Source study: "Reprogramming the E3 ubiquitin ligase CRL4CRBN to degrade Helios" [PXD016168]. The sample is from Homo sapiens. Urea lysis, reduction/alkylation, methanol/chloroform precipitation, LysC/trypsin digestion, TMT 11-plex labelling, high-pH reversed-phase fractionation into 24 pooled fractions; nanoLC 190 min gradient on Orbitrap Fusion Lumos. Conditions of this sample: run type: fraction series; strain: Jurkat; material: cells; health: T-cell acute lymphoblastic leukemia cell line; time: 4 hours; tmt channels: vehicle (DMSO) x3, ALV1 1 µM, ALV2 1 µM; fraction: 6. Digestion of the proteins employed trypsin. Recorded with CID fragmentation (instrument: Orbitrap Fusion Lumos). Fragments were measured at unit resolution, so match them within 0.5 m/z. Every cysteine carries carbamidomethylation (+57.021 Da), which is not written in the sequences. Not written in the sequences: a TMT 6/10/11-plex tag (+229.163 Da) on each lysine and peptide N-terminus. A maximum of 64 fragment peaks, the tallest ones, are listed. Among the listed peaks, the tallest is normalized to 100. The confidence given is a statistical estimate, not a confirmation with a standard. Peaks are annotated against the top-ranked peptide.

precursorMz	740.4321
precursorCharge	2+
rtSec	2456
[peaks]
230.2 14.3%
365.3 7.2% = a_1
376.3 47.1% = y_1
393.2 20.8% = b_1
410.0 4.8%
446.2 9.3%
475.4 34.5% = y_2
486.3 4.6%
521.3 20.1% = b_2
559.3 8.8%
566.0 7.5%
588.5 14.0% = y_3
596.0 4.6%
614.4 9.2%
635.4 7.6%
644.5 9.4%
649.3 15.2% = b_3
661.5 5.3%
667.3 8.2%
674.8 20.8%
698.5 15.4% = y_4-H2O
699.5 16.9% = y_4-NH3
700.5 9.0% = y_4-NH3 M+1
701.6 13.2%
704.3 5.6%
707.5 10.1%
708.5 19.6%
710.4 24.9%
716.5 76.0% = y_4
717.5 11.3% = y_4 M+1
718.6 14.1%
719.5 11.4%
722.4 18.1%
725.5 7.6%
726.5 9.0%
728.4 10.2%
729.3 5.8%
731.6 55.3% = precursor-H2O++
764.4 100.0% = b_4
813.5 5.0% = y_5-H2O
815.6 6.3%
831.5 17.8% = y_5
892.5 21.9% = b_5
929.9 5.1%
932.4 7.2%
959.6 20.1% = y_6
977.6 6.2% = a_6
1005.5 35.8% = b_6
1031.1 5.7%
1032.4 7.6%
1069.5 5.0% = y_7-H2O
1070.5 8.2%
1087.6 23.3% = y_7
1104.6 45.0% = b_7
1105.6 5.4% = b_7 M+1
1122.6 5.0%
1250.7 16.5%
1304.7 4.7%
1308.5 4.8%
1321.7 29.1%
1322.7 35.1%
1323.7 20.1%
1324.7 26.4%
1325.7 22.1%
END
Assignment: YQQDQIVK, 60% or YQQDQLVK, 40%
Leucine and isoleucine cannot be told apart here.